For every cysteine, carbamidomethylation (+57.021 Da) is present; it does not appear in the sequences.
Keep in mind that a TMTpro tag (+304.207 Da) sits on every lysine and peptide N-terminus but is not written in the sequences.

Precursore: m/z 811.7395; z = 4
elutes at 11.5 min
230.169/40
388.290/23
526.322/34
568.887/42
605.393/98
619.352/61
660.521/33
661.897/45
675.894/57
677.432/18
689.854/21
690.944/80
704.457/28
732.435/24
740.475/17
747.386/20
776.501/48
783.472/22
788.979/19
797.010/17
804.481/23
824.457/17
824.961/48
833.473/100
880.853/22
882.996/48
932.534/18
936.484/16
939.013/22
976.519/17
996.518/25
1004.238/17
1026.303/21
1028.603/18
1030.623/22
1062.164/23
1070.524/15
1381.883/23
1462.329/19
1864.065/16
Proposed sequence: KAQDEGLLSDVVPFKVPGK [confident, 99%]
Mass error: -3.0 ppm
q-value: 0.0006
Observed mass: 3242.929 Da
Residues the ladder does not order: K1-D4, E5-G6, S9-D10, P13-F14, P17-K19
Assignments: 526.322 b4^2, 568.887 y5^2, 605.393 y3, 619.352 b6^2, 675.894 b7^2, 677.432 int PFK, 690.944 y7^2, 704.457 y4, 732.435 b8^2, 740.475 y8^2, 776.501 int VPFK, 824.457 b10-H2O^2, 824.961 b10-NH3^2, 833.473 b10^2, 882.996 b11^2, 932.534 b12^2, 1864.065 b12

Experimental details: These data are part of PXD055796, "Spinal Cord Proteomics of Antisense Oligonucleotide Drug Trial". The sample originates from Homo sapiens. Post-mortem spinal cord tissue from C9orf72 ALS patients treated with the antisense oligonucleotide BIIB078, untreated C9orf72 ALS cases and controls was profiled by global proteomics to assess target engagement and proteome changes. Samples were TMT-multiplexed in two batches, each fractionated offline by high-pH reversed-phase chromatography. The enzyme used for digestion was trypsin. Note that the data were acquired on Orbitrap Astral with HCD fragmentation.